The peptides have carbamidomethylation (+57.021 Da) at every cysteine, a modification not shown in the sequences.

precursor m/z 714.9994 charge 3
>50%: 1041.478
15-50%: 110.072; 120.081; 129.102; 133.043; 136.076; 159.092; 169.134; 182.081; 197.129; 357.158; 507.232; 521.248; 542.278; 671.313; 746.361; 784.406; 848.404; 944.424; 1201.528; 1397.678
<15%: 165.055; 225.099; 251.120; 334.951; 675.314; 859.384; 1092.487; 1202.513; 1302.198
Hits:
  SHAPNPAAPVCPCLEGFYR 0.99
Modifications: only the fixed ones
Elemental formula: C94H139N27O27S2
Calculated mass: 2141.9775 Da
Error: -0.5 ppm
Intensity explained: 72%
Backbone bonds with an ion: 10 of 18
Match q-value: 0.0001
Protein: Ephrin type-B receptor 6 (EPHB6, O15197)
Position in protein: 338-356
Organism: Homo sapiens
Neutral mass: 2141.976 Da
Order not shown by the fragments: S1-H2, A3-N5, P6-A7, P9-V10, G16-R19
Annotation: 110.072 imm H, 120.081 imm F, 133.043 imm C(cam), 136.076 imm Y, 169.134 int PV-CO, 197.129 int PV, 225.099 b2, 357.158 int PVC, 507.232 b5, 521.248 y8++, 542.278 y4, 671.313 y5, 675.314 b7, 746.361 b8, 784.406 y6, 944.424 y7, 1041.478 y8, 1201.528 y9

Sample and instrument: Origin (species): Homo sapiens. Sample details: material: urine; method: Orbitrap Exploris 480, FAIMS 3 compensation voltages, 180 min gradient. Proteins were digested with trypsin. MS/MS fragmentation: HCD.